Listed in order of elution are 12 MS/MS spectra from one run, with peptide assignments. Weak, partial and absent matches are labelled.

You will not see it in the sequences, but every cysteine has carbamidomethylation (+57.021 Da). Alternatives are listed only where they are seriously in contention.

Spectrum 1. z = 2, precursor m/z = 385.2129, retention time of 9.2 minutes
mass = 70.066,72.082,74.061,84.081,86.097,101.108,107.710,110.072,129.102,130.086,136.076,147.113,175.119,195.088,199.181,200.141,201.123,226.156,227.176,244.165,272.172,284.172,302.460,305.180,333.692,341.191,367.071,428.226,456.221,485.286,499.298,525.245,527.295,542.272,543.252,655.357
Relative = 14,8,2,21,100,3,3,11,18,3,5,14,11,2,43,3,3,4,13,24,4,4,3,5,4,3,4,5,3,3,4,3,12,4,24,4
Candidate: unknown

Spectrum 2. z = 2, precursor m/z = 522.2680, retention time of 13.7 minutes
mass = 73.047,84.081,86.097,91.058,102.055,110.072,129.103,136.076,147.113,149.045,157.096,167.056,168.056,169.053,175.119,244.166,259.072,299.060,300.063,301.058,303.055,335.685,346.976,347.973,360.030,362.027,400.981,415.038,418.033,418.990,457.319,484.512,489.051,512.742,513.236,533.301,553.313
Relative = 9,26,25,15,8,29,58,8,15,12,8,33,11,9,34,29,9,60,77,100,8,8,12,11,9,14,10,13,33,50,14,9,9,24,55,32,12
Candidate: none found

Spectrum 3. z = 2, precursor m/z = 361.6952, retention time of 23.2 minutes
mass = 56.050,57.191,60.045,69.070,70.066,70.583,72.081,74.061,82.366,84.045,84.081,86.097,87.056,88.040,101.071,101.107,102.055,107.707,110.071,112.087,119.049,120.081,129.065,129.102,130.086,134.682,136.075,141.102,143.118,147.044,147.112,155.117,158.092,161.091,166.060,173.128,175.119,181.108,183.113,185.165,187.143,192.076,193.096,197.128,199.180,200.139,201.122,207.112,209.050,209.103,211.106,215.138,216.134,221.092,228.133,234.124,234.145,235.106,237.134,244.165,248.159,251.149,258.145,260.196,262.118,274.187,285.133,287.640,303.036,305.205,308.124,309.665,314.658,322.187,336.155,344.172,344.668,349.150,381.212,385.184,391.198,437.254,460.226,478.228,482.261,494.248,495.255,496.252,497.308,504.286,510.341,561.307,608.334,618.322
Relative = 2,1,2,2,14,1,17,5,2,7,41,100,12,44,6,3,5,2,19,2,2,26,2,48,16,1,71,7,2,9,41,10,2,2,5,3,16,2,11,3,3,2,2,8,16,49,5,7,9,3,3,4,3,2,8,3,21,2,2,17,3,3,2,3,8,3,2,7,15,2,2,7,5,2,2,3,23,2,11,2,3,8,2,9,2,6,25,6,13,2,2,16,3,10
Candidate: no reliable match

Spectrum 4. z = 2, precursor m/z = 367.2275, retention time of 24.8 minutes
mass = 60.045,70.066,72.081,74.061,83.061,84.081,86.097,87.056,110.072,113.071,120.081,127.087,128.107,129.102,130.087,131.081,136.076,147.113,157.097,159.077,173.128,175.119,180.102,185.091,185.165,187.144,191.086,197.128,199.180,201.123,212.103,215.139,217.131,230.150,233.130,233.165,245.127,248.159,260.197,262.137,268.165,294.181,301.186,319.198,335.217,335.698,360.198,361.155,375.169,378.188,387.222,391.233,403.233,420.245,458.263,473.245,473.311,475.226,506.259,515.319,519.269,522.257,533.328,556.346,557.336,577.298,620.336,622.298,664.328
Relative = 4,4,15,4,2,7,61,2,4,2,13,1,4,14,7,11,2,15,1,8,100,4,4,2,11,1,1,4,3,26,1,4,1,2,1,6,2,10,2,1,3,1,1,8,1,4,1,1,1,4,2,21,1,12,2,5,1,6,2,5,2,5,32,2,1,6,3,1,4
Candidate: SILTATK
Confidence: 0.90
Protein match: Presequence protease, mitochondrial (100120144, A0A7M7G4T9)
Peak identities: [(60.045, "a1"), (74.061, "imm(T)"), (84.081, "imm(K-NH3)"), (86.097, "imm(L/I)"), (129.102, "y1-H2O"), (130.087, "y1-NH3"), (147.113, "y1"), (173.128, "a2"), (187.144, "internal-LT-CO"), (197.128, "internal-LT-H2O"), (201.123, "b2"), (215.139, "internal-LT"), (230.150, "y2-H2O"), (248.159, "y2"), (301.186, "y3-H2O"), (319.198, "y3"), (387.222, "internal-LTAT"), (420.245, "y4"), (515.319, "y5-H2O"), (533.328, "y5")]

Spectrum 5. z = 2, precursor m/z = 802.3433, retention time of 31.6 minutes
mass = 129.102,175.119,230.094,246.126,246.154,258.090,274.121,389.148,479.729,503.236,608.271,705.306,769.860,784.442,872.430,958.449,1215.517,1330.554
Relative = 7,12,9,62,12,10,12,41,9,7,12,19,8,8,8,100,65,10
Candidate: none found

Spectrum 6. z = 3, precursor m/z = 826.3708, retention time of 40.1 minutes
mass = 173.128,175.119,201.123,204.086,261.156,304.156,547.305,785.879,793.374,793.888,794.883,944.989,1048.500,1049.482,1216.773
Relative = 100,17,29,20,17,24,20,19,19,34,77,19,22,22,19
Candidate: no peptide assigned

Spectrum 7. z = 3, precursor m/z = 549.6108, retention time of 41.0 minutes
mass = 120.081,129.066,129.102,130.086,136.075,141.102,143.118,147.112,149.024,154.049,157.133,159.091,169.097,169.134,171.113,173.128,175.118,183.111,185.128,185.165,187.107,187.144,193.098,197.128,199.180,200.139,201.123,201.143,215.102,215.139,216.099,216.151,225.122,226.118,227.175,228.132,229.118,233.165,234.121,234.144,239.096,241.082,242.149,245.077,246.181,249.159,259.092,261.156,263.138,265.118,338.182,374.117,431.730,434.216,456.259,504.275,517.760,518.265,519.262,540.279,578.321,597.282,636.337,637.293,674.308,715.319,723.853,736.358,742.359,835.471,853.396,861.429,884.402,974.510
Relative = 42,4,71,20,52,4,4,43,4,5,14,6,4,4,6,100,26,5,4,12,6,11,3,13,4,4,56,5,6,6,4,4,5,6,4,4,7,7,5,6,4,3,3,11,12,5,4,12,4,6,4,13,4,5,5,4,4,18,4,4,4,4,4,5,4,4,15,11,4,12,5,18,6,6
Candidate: SIVDEEIDEEKVNK
Confidence: 0.75
Could also be: other (prob. 0.25)
Peak identities: [(129.102, "y1-H2O"), (130.086, "y1-NH3"), (147.112, "y1"), (173.128, "a2"), (183.111, "b2-H2O"), (201.123, "b2"), (261.156, "y2"), (374.117, "internal-DEE"), (674.308, "y11^2"), (723.853, "y12^2"), (861.429, "y7"), (974.510, "y8")]

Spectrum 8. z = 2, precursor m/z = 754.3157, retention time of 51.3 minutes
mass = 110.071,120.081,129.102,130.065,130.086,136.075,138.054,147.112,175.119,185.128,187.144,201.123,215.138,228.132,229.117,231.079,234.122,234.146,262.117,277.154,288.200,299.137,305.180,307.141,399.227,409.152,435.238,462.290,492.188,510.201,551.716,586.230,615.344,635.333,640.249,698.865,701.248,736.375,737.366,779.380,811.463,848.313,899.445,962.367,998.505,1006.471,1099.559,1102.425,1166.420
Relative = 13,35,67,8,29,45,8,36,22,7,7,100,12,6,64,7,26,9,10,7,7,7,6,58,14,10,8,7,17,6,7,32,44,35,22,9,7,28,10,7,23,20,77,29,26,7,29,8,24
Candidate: no reliable match

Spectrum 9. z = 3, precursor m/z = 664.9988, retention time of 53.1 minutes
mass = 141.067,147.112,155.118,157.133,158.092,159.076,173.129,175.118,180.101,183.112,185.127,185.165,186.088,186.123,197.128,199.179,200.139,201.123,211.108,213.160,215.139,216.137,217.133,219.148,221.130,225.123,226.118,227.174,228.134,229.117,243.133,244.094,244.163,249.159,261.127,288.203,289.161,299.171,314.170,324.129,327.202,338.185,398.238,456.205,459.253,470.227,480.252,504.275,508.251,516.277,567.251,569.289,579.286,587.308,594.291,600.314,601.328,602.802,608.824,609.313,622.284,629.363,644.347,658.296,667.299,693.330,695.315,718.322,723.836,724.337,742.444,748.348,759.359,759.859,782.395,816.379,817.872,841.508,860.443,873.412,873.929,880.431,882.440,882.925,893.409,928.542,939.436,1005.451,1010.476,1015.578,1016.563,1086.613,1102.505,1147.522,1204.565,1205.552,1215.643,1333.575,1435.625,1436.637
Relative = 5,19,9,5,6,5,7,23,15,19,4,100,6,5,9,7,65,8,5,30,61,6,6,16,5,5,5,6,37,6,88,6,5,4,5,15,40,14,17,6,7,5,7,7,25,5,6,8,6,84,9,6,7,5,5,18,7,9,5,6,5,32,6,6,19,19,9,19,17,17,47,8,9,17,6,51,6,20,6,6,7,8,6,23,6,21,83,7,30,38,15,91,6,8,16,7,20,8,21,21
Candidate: unknown
Several fragments fit a peptide of similar m/z: IEASSVLLGPNTK, charge 2, m/z 664.87; its peaks: y1 147.112, b2 243.133, b3 314.170, y4 459.253, y5 516.277, y6 629.363, y7 742.444, y9 928.542, y10 1015.578, y11 1086.613

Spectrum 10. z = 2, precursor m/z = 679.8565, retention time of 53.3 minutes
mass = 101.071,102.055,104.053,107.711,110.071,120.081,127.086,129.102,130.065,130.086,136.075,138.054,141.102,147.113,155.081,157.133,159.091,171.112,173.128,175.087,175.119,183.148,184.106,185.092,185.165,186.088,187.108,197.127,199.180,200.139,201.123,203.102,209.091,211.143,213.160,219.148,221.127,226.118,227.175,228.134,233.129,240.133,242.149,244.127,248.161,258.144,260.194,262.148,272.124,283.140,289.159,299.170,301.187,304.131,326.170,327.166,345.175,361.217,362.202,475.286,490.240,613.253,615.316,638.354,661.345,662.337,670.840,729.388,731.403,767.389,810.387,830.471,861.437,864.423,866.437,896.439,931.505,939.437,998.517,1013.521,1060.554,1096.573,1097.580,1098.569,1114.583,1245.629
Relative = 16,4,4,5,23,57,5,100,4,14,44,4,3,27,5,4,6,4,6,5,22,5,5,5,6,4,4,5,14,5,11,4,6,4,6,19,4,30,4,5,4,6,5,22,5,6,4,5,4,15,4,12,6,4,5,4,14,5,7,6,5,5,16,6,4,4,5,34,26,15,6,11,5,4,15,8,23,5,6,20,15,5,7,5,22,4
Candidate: none found

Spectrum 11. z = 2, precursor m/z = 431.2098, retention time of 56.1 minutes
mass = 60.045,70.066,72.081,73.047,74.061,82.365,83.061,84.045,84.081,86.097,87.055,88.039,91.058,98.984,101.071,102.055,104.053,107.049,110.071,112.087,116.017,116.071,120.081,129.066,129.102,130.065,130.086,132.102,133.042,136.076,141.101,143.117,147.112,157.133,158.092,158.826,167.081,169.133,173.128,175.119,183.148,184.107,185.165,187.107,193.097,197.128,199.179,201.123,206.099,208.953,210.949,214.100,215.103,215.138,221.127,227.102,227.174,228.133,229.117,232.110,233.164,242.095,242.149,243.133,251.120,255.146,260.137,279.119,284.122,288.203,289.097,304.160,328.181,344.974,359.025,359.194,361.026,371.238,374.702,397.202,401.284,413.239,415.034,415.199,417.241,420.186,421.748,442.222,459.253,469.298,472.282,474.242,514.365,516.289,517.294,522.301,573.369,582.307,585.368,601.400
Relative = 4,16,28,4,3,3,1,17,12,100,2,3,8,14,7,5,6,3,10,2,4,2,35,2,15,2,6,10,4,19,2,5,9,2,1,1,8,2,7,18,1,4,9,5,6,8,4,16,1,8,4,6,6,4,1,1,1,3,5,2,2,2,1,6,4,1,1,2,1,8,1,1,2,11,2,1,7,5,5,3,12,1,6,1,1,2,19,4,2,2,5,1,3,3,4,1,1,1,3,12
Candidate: no reliable match

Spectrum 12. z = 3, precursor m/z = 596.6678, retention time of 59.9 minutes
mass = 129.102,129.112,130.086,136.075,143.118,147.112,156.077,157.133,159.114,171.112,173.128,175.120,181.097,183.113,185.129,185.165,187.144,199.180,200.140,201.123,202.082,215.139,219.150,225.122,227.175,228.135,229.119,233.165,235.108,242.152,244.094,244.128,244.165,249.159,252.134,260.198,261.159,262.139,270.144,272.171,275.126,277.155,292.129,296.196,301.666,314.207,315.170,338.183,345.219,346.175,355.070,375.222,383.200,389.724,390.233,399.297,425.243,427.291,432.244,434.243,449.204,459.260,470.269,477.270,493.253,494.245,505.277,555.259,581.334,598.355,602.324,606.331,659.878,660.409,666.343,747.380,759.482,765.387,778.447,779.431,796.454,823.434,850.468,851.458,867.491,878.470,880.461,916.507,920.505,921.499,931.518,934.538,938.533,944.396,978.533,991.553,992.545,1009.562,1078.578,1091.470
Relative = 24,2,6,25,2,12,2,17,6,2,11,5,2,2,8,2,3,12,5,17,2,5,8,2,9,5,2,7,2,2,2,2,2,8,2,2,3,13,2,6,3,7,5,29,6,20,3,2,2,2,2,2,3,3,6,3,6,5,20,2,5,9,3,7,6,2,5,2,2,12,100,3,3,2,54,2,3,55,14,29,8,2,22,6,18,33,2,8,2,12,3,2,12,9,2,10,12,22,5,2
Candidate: none found
Several fragments fit a peptide of similar m/z: LSILYPATTGR, charge 2, m/z 596.34; its peaks: y1 175.120, b2 201.123, b3 314.207, b4 427.291, y5 505.277, y6 602.324, y7 765.387, y8 878.470, y9 991.553

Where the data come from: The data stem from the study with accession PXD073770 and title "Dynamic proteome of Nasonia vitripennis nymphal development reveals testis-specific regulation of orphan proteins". Sample: Nasonia vitripennis. Proteins were subjected to digestion with trypsin. Run on Q Exactive HF.